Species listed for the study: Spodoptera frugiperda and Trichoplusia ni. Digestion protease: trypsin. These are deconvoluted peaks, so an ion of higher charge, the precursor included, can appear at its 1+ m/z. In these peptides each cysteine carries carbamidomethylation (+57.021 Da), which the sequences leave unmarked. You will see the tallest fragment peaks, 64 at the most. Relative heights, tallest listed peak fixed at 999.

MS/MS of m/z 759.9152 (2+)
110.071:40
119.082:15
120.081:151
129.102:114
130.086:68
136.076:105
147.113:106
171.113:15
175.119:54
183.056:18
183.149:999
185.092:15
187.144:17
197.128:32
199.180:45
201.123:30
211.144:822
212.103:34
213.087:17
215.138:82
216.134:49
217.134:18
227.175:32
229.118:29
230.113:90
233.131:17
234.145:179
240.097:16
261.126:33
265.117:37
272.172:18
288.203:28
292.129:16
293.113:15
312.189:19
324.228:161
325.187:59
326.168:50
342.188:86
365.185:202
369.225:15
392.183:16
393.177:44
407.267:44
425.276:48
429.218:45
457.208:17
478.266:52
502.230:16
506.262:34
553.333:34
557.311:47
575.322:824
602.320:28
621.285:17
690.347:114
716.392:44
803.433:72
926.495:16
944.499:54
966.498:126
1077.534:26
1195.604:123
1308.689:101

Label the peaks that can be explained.
183.149 -> a2, 575.322 -> y5, 211.144 -> b2, 365.185 -> y3, 234.145 -> y2, 324.228 -> b3, 966.498 -> y8, 1195.604 -> y10, 129.102 -> y1-18, 690.347 -> y6, 147.113 -> y1, 136.076 -> imm Y, 1308.689 -> y11, 230.113 -> TQ internal, 215.138 -> LT internal, 803.433 -> y7, 130.086 -> y1-17, 944.499 -> b8, 478.266 -> y4, 326.168 -> LDP internal, 216.134 -> y2-18, 425.276 -> b4, 557.311 -> y5-18, 199.180 -> IL-28 internal, 429.218 -> PLMS internal, 393.177 -> TQY internal, 407.267 -> b4-18, 716.392 -> b6, 212.103 -> TQ-18 internal, 506.262 -> LTQY internal, 553.333 -> b5, 227.175 -> IL internal, 197.128 -> LT-18 internal, 201.123 -> LD-28 internal, 229.118 -> LD internal, 1077.534 -> y9-17, 457.208 -> DPLM internal, 187.144 -> LT-28 internal, 213.087 -> DP internal, 292.129 -> QY internal, 392.183 -> YLD internal, 926.495 -> b8-18, 185.092 -> DP-28 internal

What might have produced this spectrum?
PILTQYLDPLMSK, probability 0.99

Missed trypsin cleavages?
Missed cleavages: none.